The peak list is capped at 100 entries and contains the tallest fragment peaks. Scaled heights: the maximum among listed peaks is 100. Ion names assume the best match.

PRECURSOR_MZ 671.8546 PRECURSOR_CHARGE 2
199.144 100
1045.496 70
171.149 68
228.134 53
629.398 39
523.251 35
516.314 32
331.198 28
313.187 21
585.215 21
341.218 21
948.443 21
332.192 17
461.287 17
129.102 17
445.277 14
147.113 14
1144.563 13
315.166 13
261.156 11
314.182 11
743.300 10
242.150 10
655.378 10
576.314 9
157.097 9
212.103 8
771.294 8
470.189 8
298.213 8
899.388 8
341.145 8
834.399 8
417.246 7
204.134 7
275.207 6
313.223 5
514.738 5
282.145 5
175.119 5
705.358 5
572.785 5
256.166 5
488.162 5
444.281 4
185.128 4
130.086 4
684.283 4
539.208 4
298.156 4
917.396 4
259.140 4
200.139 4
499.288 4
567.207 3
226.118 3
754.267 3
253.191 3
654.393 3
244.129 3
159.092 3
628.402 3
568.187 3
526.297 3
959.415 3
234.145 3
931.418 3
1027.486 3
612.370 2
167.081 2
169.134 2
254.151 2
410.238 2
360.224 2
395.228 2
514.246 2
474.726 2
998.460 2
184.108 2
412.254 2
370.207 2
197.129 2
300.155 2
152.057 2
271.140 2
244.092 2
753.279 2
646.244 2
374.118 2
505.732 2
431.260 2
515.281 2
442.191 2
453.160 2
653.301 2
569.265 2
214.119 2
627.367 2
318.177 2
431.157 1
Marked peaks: 129.102 -> y1-H2O; 130.086 -> y1-NH3; 147.113 -> y1; 159.092 -> immonium W; 169.134 -> int VP-CO; 171.149 -> a2; 184.108 -> int PN-CO; 197.129 -> int VP; 199.144 -> b2; 212.103 -> int PN; 244.092 -> int NE; 275.207 -> y2; 298.213 -> b3; 341.145 -> int PNE; 374.118 -> int EED; 410.238 -> int VVPN; 431.157 -> int EDW; 461.287 -> y3; 470.189 -> int PNEE; 474.726 -> y7^2; 488.162 -> int NEED; 514.246 -> y8-H2O^2; 514.738 -> y8-NH3^2; 523.251 -> y8^2; 572.785 -> y9^2; 576.314 -> y4; 585.215 -> int PNEED; 705.358 -> y5; 771.294 -> int PNEEDW; 834.399 -> y6; 931.418 -> y7-NH3; 948.443 -> y7; 1027.486 -> y8-H2O; 1045.496 -> y8; 1144.563 -> y9
First choice: VVVPNEEDWKK
Conf.: almost certain, 99%
Modifications: none | Elemental formula: C61H95N15O19 | Calculated monoisotopic mass: 1341.6929 Da | Matched intensity: 52% | Bond coverage: 9 of 10 | Source protein: Heterogeneous nuclear ribonucleoprotein U-like protein 2 (HNRNPUL2, Q1KMD3) | Residues: 561-571 | Order not shown by the fragments: none

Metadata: Material from Homo sapiens was analysed. Sample conditions: clinical group: histologically normal; time: adult; material: monocytes; extract: basic reversed-phase peptide fractionation; method: basic reversed-phase fractionation, LTQ Orbitrap Elite; fraction: 17. Fragmentation was done with HCD.